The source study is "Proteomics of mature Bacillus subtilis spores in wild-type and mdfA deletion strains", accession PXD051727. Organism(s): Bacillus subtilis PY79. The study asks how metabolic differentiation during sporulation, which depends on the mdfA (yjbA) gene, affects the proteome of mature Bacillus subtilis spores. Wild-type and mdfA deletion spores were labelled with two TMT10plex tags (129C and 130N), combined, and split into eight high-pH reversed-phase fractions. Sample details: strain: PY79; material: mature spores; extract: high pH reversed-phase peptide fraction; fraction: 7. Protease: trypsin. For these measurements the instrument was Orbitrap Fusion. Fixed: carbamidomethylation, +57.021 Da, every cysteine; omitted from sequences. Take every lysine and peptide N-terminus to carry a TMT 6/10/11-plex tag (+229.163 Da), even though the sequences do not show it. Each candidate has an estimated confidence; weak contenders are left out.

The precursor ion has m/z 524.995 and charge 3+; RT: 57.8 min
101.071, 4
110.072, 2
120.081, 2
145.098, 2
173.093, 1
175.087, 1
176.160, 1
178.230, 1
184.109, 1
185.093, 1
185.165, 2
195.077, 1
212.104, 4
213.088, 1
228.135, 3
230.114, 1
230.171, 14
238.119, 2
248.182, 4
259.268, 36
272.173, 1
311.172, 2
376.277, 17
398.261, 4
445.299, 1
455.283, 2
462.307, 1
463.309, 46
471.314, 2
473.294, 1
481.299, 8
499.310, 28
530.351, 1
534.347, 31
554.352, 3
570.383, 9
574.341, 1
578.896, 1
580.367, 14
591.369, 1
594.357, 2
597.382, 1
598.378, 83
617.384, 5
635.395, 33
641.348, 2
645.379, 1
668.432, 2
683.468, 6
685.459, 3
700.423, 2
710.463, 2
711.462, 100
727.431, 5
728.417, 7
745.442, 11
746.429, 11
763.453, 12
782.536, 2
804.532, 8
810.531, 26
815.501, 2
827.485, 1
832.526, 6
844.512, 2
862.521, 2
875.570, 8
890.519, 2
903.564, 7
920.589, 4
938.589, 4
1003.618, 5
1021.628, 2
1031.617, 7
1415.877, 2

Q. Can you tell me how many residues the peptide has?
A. Its length is 11 residues.

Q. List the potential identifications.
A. PATVLVQTASK
Confidence: 0.99

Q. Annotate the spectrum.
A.
* 376.277 = y1
* 463.309 = y2
* 534.347 = y3
* 635.395 = y4
* 763.453 = y5
* 862.521 = y6
* 398.261 = b2
* 499.310 = b3
* 598.378 = b4
* 711.462 = b5
* 810.531 = b6
* 938.589 = b7
* 445.299 = y2-H2O
* 617.384 = y4-H2O
* 745.442 = y5-H2O
* 746.429 = y5-NH3
* 844.512 = y6-H2O
* 481.299 = b3-H2O
* 580.367 = b4-H2O
* 1021.628 = b8-H2O
* 471.314 = a3
* 570.383 = a4
* 683.468 = a5
* 782.536 = a6
* 145.098 = int. AT-CO
* 173.093 = int. AT
* 212.104 = int. QT-H2O
* 228.135 = int. VQ
* 230.114 = int. QT
* 101.071 = imm Q
* 230.171 = whole tag

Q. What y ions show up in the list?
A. y1, y2, y3, y4, y5 and y6.

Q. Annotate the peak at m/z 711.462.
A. mz=711.462; ion=b5; description=the first 5 residues (PATVL), charge 1+